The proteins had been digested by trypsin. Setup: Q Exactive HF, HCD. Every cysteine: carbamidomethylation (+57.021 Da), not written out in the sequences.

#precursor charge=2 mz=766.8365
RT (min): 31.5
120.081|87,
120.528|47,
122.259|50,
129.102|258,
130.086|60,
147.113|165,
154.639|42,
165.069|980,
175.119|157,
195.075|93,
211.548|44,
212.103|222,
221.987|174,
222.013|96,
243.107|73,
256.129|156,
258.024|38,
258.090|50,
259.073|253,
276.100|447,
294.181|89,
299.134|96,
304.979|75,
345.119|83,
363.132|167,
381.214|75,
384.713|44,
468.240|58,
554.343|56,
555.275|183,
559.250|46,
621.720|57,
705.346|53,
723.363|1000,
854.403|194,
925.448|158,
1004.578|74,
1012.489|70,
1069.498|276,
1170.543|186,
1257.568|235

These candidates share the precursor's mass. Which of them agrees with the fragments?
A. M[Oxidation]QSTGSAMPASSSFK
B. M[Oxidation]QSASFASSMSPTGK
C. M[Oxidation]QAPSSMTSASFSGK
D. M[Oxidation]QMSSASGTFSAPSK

Answer A: M[Oxidation]QSTGSAMPASSSFK. b and y ion matches: 14 for A, 6 for B, 3 for C and 3 for D.

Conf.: 99%
Peaks accounted for: 120.081 = Imm-F, 129.102 = y1-H2O, 130.086 = y1-NH3, 147.113 = y1, 212.103 = b2-CH4SO, 256.129 = internal PAS, 258.090 = b2-H2O, 259.073 = b2-NH3, 276.100 = b2, 294.181 = y2, 299.134 = b3-CH4SO, 345.119 = b3-H2O, 363.132 = b3, 381.214 = y3, 468.240 = y4, 555.275 = y5, 705.346 = y7-H2O, 723.363 = y7, 854.403 = y8, 925.448 = y9, 1012.489 = y10, 1069.498 = y11, 1170.543 = y12, 1257.568 = y13